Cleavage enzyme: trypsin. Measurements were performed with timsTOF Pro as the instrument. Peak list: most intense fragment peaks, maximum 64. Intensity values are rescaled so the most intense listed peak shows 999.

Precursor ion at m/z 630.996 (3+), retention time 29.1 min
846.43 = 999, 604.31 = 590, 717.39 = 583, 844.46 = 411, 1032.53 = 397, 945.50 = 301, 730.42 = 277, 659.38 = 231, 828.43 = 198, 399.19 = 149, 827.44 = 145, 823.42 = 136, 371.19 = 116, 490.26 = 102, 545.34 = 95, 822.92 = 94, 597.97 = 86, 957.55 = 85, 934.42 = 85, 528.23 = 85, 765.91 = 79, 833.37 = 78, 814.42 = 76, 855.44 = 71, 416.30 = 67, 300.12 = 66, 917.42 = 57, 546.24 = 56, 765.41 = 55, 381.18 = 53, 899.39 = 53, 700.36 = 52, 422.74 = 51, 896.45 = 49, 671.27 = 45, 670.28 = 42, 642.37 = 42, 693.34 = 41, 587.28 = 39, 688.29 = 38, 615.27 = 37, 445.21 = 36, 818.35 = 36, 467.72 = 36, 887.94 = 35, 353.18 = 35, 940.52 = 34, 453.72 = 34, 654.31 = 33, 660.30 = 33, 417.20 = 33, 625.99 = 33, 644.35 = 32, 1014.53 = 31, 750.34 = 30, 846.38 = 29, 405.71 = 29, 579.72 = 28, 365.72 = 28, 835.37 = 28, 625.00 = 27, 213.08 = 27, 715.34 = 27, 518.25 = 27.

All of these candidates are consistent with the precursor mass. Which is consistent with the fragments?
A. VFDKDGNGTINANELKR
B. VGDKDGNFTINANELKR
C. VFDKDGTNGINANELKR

Answer: A

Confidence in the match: secure
Peaks accounted for: 365.72 = y6(2+); 416.30 = y3; 417.20 = b8(2+); 422.74 = y7(2+); 467.72 = b9(2+); 490.26 = b4; 545.34 = y4; 587.28 = b5-18; 597.97 = y16(3+); 625.00 = parent-18(3+); 642.37 = y5-17; 659.38 = y5; 730.42 = y6; 765.41 = y14(2+); 765.91 = y14(2+) iso1; 814.42 = y15-17(2+); 822.92 = y15(2+); 827.44 = y7-17; 833.37 = b8; 844.46 = y7; 887.94 = y16-17(2+); 896.45 = y16(2+); 917.42 = b9-17; 934.42 = b9; 940.52 = y8-17; 957.55 = y8
Probably co-isolated: ETSVEINESVR [z=2] - 546.24 = b5; 604.31 = y5; 717.39 = y6; 846.43 = y7; 945.50 = y8; 1032.53 = y9